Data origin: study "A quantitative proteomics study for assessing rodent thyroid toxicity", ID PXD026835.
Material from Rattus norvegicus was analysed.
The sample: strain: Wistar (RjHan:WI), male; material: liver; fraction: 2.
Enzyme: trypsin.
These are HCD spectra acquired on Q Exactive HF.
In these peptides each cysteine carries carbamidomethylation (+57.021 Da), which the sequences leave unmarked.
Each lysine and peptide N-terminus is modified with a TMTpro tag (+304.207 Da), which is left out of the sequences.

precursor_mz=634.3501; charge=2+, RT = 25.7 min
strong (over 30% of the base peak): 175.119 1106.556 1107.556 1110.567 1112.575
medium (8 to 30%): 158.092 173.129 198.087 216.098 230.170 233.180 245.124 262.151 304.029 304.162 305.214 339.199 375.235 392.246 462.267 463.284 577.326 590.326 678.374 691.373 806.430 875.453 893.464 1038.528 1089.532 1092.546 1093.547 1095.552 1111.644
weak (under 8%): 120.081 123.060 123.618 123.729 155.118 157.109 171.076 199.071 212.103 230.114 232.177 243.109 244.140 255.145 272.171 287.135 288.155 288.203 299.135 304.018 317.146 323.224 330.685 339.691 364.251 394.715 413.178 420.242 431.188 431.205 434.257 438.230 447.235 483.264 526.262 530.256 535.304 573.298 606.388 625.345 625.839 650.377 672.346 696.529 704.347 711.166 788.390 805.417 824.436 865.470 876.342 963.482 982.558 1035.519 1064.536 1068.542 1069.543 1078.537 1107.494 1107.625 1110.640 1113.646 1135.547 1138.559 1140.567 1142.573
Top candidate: SANTQSISR - very strong
Calculated monoisotopic mass: 1266.6853 Da | Precursor mass error: +0.3 ppm | Explained intensity: 36% | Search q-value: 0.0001 | Protein: Glycerol-3-phosphate dehydrogenase, mitochondrial (Gpd2, P35571) | Residues: 410-418 | Observed mass: 1266.686 Da | Order not shown by the fragments: none
Peak labels: y1-H2O = 157.109; y1-NH3 = 158.092; y1 = 175.119; y2-H2O = 244.140; y2-NH3 = 245.124; y2 = 262.151; int. ANT = 287.135; int. SIS = 288.155; int. TQS-H2O = 299.135; whole tag = 305.214; int. TQS = 317.146; a1 = 364.251; y3 = 375.235; b1 = 392.246; int. NTQS = 431.188; y4 = 462.267; b2 = 463.284; y5-NH3 = 573.298; b3 = 577.326; y5 = 590.326; precursor-H2O++ = 625.345; precursor-NH3++ = 625.839; a4 = 650.377; b4 = 678.374; y6 = 691.373; y7-NH3 = 788.390; y7 = 805.417; b5 = 806.430; a6 = 865.470; b6-H2O = 875.453; b6 = 893.464